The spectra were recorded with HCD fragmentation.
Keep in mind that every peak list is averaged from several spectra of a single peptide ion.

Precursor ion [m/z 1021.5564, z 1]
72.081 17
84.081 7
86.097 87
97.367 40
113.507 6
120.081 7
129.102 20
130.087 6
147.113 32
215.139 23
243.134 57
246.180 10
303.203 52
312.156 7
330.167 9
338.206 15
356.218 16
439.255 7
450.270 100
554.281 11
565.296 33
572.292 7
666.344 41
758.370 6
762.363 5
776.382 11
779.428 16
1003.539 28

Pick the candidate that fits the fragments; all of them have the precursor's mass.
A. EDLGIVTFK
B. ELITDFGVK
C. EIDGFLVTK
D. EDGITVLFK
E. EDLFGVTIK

B (ELITDFGVK).

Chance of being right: 0.99
Annotation: 147.113: y1, 246.180: y2, 303.203: y3, 450.270: y4, 565.296: y5, 666.344: y6, 779.428: y7, 243.134: b2, 356.218: b3, 572.292: b5, 776.382: b7, 129.102: y1-H2O, 439.255: b4-H2O, 554.281: b5-H2O, 758.370: b7-H2O, 215.139: a2, 1003.539: parent-H2O, 312.156: int ITD-H2O, 330.167: int ITD, 72.081: V immonium, 84.081: K-NH3 immonium, 86.097: L/I immonium, 120.081: F immonium